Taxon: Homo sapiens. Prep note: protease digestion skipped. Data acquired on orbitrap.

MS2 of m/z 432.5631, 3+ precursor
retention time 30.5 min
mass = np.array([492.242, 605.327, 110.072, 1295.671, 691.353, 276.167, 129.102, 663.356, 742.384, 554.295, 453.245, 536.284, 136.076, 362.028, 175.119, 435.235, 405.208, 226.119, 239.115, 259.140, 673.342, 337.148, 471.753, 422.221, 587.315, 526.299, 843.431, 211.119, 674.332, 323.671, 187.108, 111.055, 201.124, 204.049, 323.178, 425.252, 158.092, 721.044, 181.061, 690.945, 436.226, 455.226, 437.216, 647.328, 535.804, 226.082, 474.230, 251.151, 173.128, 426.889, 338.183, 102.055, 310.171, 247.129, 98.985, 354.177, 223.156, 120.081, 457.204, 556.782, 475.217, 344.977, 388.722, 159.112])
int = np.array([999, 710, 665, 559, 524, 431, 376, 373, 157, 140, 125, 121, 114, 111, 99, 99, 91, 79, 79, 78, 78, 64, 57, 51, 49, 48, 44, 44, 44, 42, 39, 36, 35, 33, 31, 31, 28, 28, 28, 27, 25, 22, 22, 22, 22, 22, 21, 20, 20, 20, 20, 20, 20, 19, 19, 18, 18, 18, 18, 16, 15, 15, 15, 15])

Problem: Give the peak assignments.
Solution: {"y1": 175.119, "y2": 276.167, "y3": 405.208, "y4": 492.242, "y5": 605.327, "y6": 742.384, "y7": 843.431, "y7^2": 422.221, "y8^2": 471.753, "y9^2": 535.804, "b2": 226.082, "b3": 354.177, "b4": 453.245, "b5": 554.295, "b6": 691.353, "y1-NH3": 158.092, "y2-NH3": 259.140, "y4-H2O": 474.230, "y4-NH3": 475.217, "y5-H2O": 587.315, "b3-NH3": 337.148, "b4-H2O": 435.235, "b5-H2O": 536.284, "b6-H2O": 673.342, "b6-NH3": 674.332, "a4": 425.252, "a5": 526.299, "a6": 663.356, "p-NH3^3": 426.889, "p": 1295.671, "internal VT-CO": 173.128, "internal VT": 201.124, "internal TH-CO": 211.119, "internal HL-CO": 223.156, "internal TH": 239.115, "internal HL": 251.151, "internal VTH": 338.183, "imm(E)": 102.055, "imm(H)": 110.072}

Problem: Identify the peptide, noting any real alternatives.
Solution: [Gln->pyro-Glu]-QNKVTHLSETR (almost certain)

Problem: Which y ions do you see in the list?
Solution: y1, y2, y3, y4, y5, y6, y7, y8 and y9.

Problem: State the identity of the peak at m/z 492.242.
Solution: Ion y4 is the peak at m/z 492.242: the last 4 residues (SETR), charge 1+.

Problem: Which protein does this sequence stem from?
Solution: Phosphatidylinositide phosphatase SAC2 (INPP5F, Q9Y2H2), residues 968 to 978.

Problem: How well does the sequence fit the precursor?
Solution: From the calculated m/z, 432.5616, an error of +3.5 ppm follows.